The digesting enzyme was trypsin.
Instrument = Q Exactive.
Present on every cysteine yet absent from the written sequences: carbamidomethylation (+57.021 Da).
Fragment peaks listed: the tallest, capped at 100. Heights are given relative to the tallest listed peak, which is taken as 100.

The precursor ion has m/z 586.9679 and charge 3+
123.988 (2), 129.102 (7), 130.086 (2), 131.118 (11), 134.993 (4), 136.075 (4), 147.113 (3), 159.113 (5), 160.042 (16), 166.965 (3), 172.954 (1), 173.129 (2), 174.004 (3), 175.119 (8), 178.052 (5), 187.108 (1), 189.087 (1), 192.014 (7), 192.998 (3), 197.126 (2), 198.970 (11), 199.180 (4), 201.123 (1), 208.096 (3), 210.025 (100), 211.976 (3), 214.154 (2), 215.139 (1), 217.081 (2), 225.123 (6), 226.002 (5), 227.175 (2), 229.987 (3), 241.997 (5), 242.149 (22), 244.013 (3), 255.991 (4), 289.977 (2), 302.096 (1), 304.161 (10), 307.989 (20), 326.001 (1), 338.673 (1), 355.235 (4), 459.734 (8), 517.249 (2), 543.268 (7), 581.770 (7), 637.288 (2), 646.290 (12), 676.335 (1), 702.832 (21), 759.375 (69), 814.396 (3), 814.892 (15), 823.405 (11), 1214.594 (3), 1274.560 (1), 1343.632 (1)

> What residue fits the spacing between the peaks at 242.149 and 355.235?
The step is 113.086; leucine or isoleucine (L/I) has residue mass 113.084 and matches it.

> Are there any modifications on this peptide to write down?
No.

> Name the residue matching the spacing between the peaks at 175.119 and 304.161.
That is a gap of 129.042, so it matches glutamate (E) (residue mass 129.043).

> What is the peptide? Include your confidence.
IQLLEEDLERSEER - 99%

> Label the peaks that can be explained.
175.119: y(1) +R, 304.161: y(2) +E, 676.335: y(5) +RSE, 338.673: y(5)^2, 459.734: y(7)^2 +LE, 517.249: y(8)^2 +D, 581.770: y(9)^2 +E, 646.290: y(10)^2 +E, 702.832: y(11)^2 +L, 759.375: y(12)^2 +L, 823.405: y(13)^2 +Q, 242.149: b(2) +IQ, 355.235: b(3) +L, 637.288: y(10)-H2O^2, 814.396: y(13)-H2O^2, 814.892: y(13)-NH3^2, 225.123: b(2)-NH3, 214.154: a(2), 189.087: internal-SE-CO, 199.180: internal-LL-CO, 217.081: internal-SE, 227.175: internal-LL

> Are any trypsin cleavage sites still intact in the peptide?
Missed sites: 1, after R10.